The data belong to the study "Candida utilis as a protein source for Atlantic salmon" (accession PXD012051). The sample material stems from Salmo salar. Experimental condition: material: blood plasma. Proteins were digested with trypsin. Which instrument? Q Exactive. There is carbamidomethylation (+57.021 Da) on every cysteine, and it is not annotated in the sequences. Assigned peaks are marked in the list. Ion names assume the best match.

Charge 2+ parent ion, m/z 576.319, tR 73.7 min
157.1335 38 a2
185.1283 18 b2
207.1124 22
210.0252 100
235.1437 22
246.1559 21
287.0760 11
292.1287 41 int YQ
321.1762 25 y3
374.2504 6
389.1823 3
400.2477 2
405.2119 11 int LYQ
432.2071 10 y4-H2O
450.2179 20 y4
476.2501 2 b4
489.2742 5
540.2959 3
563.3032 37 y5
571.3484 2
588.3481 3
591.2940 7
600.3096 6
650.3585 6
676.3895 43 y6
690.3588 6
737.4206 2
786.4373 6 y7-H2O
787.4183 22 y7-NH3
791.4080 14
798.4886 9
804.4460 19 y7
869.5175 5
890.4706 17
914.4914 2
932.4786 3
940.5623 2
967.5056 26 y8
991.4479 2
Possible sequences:
1. ALYQILESSK, 99%
Modified residues: none
Intensity explained: 53%
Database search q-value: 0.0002
Protein: Kininogen (LOC106584303, A0A1S3PBB7)
Position in protein: 62-71
Species: Salmo salar
Peptide ends: one end was not made by the enzyme
Order not fixed by the main ion series: A1-L2, S8-K10